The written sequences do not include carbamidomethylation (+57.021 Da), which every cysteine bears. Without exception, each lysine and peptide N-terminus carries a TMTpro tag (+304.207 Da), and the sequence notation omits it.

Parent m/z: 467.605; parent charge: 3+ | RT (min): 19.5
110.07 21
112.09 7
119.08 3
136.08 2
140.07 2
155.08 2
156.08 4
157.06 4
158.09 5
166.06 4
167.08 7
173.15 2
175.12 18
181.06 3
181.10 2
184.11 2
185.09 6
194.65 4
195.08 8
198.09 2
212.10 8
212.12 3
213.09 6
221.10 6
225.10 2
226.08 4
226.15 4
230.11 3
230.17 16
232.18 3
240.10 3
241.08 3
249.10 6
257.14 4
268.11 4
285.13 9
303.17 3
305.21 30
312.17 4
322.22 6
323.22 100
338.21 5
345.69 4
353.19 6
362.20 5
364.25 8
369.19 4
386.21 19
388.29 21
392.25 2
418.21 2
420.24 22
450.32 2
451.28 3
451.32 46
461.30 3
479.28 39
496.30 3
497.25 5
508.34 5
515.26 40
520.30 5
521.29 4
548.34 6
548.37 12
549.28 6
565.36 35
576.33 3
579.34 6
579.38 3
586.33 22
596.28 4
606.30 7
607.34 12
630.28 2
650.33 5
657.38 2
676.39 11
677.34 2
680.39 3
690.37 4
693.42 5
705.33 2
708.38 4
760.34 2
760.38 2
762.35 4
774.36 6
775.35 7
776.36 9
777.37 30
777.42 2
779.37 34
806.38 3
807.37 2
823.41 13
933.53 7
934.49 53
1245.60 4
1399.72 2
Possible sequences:
- SSQTQNK (confident)
Elemental formula: C46[13C]14H103N13[15N]4O20
Monoisotopic mass: 1399.7916 Da
Matched intensity: 23%
Bond coverage: 6 of 6
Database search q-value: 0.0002
Observed mass: 1399.793 Da
Order not fixed by the main ion series: none
What each peak is: 451.32 y(1) | 565.36 y(2) | 693.42 y(3) | 392.25 b(1) | 479.28 b(2) | 607.34 b(3) | 708.38 b(4) | 548.34 y(2)-NH3 | 676.39 y(3)-NH3 | 690.37 b(4)-H2O | 364.25 a(1) | 451.28 a(2) | 579.34 a(3) | 680.39 a(4) | 305.21 tag ion

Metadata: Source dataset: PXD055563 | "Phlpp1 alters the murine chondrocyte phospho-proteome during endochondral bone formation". organism=Mus musculus. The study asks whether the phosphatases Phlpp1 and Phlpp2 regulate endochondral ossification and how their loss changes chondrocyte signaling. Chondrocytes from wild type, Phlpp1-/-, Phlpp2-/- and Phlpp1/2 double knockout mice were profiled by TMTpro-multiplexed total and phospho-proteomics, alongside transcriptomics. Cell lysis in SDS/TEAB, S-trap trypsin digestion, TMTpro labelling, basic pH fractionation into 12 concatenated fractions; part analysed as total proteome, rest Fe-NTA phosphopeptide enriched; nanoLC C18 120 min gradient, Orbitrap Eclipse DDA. The proteins had been digested by trypsin.